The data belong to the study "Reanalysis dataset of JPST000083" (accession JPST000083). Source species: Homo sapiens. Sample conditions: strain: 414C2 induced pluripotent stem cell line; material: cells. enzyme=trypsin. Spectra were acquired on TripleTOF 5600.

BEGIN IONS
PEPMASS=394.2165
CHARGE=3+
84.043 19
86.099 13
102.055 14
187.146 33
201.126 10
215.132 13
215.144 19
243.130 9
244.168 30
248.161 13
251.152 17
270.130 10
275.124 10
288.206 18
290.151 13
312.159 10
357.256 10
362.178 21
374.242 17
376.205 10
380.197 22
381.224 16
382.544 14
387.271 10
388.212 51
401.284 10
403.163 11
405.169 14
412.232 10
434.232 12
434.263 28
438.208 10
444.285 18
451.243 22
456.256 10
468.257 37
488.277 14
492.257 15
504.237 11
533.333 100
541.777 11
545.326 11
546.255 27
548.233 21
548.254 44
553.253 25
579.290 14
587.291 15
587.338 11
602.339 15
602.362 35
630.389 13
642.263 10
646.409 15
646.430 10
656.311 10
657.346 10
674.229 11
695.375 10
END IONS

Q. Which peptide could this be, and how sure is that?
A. HLEAQGTSLPK
Probability: 0.99

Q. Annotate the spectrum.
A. 86.099: immonium L/I | 102.055: immonium E | 244.168: y2 | 251.152: b2 | 290.151: b5++ | 357.256: y3 | 380.197: b3 | 388.212: prec-H2O+++ | 444.285: y4 | 545.326: y5 | 579.290: b5 | 602.362: y6

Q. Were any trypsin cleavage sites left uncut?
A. Count: 0.

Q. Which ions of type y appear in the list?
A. y2, y3, y4, y5 and y6.

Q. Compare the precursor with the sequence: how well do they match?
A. Theoretical m/z = 394.2155, thus error = +2.4 ppm.

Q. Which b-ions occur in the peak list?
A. b2, b3 and b5.